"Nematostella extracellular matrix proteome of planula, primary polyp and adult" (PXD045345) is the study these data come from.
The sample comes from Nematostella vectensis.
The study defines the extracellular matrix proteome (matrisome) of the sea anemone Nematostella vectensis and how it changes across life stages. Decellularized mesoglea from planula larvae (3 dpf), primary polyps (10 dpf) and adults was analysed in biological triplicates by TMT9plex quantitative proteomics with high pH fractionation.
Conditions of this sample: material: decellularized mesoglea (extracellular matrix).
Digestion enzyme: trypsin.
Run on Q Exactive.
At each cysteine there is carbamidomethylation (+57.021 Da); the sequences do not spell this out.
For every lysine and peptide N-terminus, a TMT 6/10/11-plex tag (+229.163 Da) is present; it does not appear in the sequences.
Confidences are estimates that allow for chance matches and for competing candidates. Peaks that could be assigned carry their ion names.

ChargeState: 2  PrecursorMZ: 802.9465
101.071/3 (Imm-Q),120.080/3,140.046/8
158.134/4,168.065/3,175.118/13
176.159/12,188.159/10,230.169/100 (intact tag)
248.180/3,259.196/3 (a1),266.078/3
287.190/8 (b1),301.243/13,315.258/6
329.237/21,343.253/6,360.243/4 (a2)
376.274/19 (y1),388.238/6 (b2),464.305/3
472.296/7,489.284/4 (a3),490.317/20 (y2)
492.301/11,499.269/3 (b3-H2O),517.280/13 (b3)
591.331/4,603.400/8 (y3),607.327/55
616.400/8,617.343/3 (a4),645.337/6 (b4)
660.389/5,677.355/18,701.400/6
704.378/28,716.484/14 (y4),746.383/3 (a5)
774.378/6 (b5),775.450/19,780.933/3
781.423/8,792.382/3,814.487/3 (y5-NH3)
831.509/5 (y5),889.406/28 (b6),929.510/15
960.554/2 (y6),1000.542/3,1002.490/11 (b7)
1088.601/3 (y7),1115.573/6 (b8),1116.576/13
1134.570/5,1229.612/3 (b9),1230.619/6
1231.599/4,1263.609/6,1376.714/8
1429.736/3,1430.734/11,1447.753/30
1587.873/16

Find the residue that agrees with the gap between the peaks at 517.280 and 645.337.
gap=128.057; residue=glutamine (Q); residue mass=128.059

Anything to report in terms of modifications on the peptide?
No reportable modification.

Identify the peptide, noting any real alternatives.
1. GTEQEDLINK | very strong, 99%

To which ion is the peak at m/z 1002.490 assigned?
The peak at m/z 1002.490 belongs to b7, i.e. the first 7 residues (GTEQEDL), charge 1+.

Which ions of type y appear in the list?
y1, y2, y3, y4, y5, y6 and y7.

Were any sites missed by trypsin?
No missed sites.

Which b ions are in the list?
b1, b2, b3, b4, b5, b6, b7, b8 and b9.